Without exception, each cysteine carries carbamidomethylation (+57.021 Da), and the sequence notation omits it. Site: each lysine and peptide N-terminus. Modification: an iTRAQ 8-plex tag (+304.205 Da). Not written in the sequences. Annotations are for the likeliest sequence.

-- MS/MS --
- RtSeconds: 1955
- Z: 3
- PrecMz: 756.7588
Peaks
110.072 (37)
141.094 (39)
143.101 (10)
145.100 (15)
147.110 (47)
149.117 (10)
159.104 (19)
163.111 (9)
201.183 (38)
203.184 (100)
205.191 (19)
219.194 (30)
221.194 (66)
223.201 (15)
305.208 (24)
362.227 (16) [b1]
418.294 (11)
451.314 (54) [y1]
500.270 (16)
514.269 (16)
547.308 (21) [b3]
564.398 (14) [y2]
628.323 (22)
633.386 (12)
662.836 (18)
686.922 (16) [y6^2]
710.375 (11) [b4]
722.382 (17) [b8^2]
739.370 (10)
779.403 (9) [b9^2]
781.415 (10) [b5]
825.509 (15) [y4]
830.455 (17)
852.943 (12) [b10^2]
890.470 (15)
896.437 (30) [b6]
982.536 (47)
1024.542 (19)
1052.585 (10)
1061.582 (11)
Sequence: GGQYADKDNFLK
Match confidence: 99%
Modified residues: only the fixed ones | Formula: C81[13C]21H162N25[15N]3O29 | Calculated mass: 2267.2678 Da | Bond coverage: 9 of 11 | Neutral mass: 2267.255 Da

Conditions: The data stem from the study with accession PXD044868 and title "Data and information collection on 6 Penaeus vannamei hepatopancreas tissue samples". Sampled organism(s): Penaeus vannamei. The sample: material: hepatopancreas; treatment: white spot syndrome virus infection; time: 12 h post infection. Protease for the digest: trypsin. Spectra from Q Exactive HF.